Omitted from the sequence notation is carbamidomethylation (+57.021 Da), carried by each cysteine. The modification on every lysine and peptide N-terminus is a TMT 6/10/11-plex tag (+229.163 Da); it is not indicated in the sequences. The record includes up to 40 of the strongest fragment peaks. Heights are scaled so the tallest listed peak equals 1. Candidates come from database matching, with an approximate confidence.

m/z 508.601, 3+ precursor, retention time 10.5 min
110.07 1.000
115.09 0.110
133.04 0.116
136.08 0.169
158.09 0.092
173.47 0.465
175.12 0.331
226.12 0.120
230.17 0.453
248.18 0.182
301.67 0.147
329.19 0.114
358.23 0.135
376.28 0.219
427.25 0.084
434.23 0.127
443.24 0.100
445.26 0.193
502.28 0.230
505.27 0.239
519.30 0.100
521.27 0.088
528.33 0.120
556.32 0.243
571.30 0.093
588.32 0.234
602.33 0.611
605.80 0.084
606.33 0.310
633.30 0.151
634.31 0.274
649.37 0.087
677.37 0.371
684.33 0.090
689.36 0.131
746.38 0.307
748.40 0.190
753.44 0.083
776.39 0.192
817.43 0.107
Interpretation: TTSSAASSPATASR
Conf.: 0.99
Alternative assignments: nothing close
Calculated monoisotopic mass: 1522.7790 Da; Intensity explained: 43%; Observed mass: 1522.781 Da; Stretches of unproven order: T1-S4, T11-S13
Explained peaks: 602.33: y(6); 230.17: intact tag; 677.37: b(5); 175.12: y(1); 606.33: b(4); 505.27: y(5); 588.32: b(4)-H2O; 776.39: y(8); 748.40: b(6); 301.67: y(6)(2+); 689.36: y(7); 434.23: y(4); 817.43: b(7)-H2O; 158.09: y(1)-NH3; 649.37: a(5)

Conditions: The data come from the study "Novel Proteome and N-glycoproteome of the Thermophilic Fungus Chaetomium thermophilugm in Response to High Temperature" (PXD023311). The biological material was derived from Thermochaetoides thermophila. Sample details: strain: CGMCC 3.17990; material: mycelium; medium: CCM medium; time: 3 days growth; temperature: 30, 50 and 55 °C mixed in one TMT set; fraction: 4. Digestion enzyme: trypsin. Setup: Q Exactive Plus, HCD.